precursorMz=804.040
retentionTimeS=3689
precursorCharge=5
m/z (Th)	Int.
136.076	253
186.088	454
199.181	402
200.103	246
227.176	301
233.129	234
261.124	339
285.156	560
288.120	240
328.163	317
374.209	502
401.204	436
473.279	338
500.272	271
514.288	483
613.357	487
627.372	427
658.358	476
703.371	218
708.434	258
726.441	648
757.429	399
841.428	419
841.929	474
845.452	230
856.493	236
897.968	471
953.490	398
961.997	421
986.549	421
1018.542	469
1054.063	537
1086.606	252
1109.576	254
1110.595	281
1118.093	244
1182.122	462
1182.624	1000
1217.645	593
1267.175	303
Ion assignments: y10 1110.595 | y13 2+ +SHA 703.371 | y15 2+ +FE 841.428 | y16 2+ +L 897.968 | y17 2+ +Q 961.997 | y18 2+ +L 1018.542 | y19 2+ +A 1054.063 | y20 2+ +Q 1118.093 | y22 2+ +GA 1182.122 | y23 2+ +A 1217.645 | y24 2+ +V 1267.175 | b2 +IL 227.176 | b5 +TDA 514.288 | b6 +L 627.372 | b7 +V 726.441 | b9 +PY 986.549 | y17-NH3 2+ 953.490 | y20-NH3 2+ 1109.576 | b7-H2O 708.434 | a2 199.181 | int. AQ 200.103 | int. PY-CO 233.129 | int. PY 261.124 | int. TDA 288.120 | int. AGAQ 328.163 | int. PYL 374.209 | int. LTDA 401.204 | int. LVPY 473.279 | imm Y 136.076 | y15 2+ isotope 841.929 | y22 2+ isotope 1182.624
Sequence: ILTDALVPYLVGQ(deam)VVAGAQALQLFESHAGHLGPQLFNK - 70%; else ILTDALVPYLVGQVVAGAQALQLFESHAGHLGPQLFNK via the M+1 peak - 20%
Precursor neutral mass: 4015.164 Da

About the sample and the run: Source species: Homo sapiens. The peptides result from digestion with trypsin. Precursors were fragmented using HCD.